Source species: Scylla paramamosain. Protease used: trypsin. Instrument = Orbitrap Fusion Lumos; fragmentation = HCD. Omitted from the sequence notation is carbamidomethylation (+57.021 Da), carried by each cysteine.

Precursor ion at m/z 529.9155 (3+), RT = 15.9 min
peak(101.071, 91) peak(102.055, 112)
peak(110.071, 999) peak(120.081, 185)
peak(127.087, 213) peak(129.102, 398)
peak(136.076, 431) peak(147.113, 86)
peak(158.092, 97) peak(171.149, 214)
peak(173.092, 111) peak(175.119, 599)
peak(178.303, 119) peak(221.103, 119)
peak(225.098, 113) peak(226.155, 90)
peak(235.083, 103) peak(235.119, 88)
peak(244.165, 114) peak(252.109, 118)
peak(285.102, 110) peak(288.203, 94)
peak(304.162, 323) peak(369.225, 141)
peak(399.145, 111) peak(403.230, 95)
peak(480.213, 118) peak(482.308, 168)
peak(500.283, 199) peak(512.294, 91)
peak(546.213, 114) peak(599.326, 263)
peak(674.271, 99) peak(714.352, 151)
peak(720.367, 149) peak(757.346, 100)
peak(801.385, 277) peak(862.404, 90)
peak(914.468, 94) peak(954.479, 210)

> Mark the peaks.
| m/z | ion |
|---|---|
| 175.119 | y1 |
| 288.203 | y2 |
| 512.294 | y4 |
| 599.326 | y5 |
| 714.352 | y6 |
| 801.385 | y7 |
| 914.468 | y8 |
| 285.102 | b2 |
| 399.145 | b3 |
| 546.213 | b4 |
| 674.271 | b5 |
| 158.092 | y1-NH3 |
| 221.103 | b2-CH4SO |
| 225.098 | int. SH |
| 252.109 | int. HN |
| 101.071 | imm Q |
| 110.071 | imm H |
| 120.081 | imm F |

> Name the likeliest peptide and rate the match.
- M[Oxidation]HNFQLSDSSHLR [99%]

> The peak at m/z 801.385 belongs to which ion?
mz=801.385; ion=y7; description=the last 7 residues (SDSSHLR), charge 1+

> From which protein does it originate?
RRM domain-containing protein (O3P69_020050, A0AAW0TKU6), residues 650 to 662.

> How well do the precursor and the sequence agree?
The error is -0.8 ppm relative to the theoretical m/z of 529.9159.

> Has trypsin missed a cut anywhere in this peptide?
No, none.